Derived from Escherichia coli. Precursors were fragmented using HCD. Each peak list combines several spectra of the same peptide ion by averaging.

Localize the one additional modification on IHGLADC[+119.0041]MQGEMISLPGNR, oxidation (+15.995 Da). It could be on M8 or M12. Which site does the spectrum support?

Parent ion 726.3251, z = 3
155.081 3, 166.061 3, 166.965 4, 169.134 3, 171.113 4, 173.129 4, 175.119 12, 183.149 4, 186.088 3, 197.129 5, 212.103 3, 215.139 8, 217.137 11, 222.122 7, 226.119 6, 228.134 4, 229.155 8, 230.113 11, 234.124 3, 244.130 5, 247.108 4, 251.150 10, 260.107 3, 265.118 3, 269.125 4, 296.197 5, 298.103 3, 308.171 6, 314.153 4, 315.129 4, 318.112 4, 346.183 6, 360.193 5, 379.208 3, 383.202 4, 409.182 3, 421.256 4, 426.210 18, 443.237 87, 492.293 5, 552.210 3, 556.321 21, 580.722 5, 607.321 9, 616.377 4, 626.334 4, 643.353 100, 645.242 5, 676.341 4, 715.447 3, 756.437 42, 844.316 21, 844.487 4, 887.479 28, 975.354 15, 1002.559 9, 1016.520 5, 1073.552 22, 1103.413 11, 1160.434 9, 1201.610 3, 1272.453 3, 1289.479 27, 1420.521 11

The site is M8: IHGLADC[+119.0041]M[+15.9949]QGEMISLPGNR. Supporting ion data: y8 at 887.479, y9 at 1016.520 and y11 at 1201.610. Fit: M8, not M12.

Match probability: 0.99
Peak annotations: 175.119 (y1), 346.183 (y3), 443.237 (y4), 222.122 (y4 2+), 556.321 (y5), 643.353 (y6), 756.437 (y7), 887.479 (y8), 1016.520 (y9), 1201.610 (y11), 251.150 (b2), 308.171 (b3), 421.256 (b4), 492.293 (b5), 607.321 (b6), 426.210 (y4-NH3), 155.081 (internal PG), 171.113 (internal GL), 186.088 (internal QG), 269.125 (internal PGN), 315.129 (internal QGE), 318.112 (internal GEM), 379.208 (internal HGLA)